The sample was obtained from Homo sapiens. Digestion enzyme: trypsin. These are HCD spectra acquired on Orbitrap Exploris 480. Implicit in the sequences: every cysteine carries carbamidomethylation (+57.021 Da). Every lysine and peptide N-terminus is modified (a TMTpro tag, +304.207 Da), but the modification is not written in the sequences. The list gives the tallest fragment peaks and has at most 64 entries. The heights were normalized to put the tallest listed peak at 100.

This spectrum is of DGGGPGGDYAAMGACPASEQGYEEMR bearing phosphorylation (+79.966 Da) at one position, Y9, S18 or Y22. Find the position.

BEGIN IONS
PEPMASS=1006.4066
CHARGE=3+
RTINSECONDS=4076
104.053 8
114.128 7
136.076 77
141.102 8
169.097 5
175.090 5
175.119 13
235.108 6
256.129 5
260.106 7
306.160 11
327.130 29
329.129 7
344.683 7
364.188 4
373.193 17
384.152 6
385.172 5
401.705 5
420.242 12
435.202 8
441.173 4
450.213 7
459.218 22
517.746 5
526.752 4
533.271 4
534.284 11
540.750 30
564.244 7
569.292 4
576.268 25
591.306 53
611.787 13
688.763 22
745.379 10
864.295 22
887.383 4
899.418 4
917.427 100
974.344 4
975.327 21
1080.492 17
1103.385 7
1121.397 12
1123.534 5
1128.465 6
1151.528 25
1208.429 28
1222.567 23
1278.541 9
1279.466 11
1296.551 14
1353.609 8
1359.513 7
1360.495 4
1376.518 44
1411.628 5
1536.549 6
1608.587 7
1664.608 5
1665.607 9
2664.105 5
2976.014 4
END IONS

Ion evidence (y6 at 864.295 and y8 at 1121.397) fits Y22, not S18. b10 at 1151.528, y9 at 1208.429 and y11 at 1376.518: consistent with Y22, not with Y9. The answer is Y22, corresponding to DGGGPGGDYAAMGACPASEQGY[+79.9663]EEMR.

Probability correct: 99%
Matched peaks: 104.053: immonium M | 136.076: immonium Y | 141.102: int. PA-CO | 169.097: int. PA | 175.119: y1 | 235.108: int. YA | 256.129: int. PAS | 260.106: int. AMG | 306.160: y2 | 327.130: int. PGGD | 329.129: int. ACP | 385.172: int. PASE | 420.242: b1 | 435.202: y3 | 534.284: b3 | 564.244: y4 | 591.306: b4 | 688.763: y11^2+ | 745.379: b6 | 864.295: y6 | 899.418: b8-H2O | 917.427: b8 | 974.344: y7-H2O | 975.327: y7-NH3 | 1080.492: b9 | 1103.385: y8-H2O | 1121.397: y8 | 1123.534: a10 | 1151.528: b10 | 1208.429: y9 | 1222.567: b11 | 1279.466: y10 | 1353.609: b12 | 1376.518: y11 | 1536.549: y12 | 1664.608: y14 | 1665.607: y14 isotope